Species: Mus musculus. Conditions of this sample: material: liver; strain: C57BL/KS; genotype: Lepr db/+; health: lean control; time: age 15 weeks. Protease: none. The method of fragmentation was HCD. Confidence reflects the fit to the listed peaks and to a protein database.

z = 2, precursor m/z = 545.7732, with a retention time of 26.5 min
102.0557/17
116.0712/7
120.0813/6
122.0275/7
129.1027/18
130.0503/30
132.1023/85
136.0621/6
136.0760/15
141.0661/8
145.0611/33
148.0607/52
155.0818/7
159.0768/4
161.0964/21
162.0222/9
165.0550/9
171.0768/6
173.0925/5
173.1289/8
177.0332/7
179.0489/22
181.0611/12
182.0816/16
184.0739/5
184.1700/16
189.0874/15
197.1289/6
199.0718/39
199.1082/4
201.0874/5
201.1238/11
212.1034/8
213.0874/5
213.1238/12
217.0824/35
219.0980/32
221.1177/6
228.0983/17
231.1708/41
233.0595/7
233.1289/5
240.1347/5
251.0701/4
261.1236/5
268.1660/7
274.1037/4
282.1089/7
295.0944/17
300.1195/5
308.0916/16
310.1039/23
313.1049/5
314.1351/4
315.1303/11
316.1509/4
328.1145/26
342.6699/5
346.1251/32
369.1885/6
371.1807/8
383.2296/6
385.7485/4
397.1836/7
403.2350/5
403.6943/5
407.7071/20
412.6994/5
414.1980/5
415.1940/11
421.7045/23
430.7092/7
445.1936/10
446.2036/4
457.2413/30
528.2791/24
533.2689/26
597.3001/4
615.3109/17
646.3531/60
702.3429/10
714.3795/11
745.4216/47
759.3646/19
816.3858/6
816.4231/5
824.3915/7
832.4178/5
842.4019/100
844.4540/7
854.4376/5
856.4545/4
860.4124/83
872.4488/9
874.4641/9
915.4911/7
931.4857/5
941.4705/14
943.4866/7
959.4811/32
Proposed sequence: (ac)-SSEVIRGTAE (prob. 0.99)
Explained intensity: 32%
Cleavages seen: 8 of 9
Measured neutral mass: 1089.532 Da
Stretches of unproven order: G7-T8
Peak identities:
- a1, 102.06
- b1, 130.05
- y1, 148.06
- a2, 189.09
- b2-H2O, 199.07
- y2-H2O, 201.09
- b2, 217.08
- y2, 219.10
- int(SEV), 316.15
- b3-H2O, 328.11
- b3, 346.13
- b4, 445.19
- y5, 533.27
- y6, 646.35
- b6, 714.38
- y7, 745.42
- a8, 844.45
- b8-H2O, 854.44
- y8-H2O, 856.45
- b8, 872.45
- y8, 874.46
- a9, 915.49
- b9, 943.49